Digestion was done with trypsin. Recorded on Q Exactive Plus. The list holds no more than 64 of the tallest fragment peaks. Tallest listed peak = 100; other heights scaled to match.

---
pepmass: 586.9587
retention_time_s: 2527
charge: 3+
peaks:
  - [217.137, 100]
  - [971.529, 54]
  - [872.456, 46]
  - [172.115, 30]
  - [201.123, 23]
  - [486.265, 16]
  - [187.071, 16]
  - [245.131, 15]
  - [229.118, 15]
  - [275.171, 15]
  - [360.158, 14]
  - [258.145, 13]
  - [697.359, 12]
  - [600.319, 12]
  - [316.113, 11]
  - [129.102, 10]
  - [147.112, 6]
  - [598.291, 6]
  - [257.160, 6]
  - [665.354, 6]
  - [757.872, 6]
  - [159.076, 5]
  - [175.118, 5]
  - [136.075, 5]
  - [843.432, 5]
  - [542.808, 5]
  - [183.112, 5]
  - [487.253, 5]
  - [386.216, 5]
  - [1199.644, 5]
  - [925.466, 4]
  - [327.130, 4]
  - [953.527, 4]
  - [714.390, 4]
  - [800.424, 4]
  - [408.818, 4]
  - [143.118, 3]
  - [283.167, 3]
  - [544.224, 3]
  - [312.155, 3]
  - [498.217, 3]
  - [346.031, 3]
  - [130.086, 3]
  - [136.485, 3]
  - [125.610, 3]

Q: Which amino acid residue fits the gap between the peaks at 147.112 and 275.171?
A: Peak-to-peak difference 128.059; matches glutamine (Q), residue mass 128.059.

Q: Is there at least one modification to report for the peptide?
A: Nope.

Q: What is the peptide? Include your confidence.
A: MLDAEDIVGTARPDQK
Conf.: 0.99

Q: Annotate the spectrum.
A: 129.102 [y1-H2O+]; 130.086 [y1-NH3+]; 147.112 [y1+]; 159.076 [int(GT)]; 187.071 [int(DA)]; 201.123 [int(LD-CO)]; 217.137 [a2+]; 229.118 [int(LD)]; 245.131 [b2+]; 257.160 [y2-H2O+]; 258.145 [y2-NH3+]; 275.171 [y2+]; 316.113 [int(DAE)]; 360.158 [b3+]; 386.216 [int(GTAR)]; 486.265 [y9++]; 487.253 [y4+]; 542.808 [y10++]; 600.319 [y11++]; 697.359 [y6-NH3+]; 714.390 [y6+]; 757.872 [y14++]; 872.456 [y8+]; 953.527 [y9-H2O+]; 971.529 [y9+]; 1199.644 [y11+]

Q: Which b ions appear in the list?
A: b2 and b3.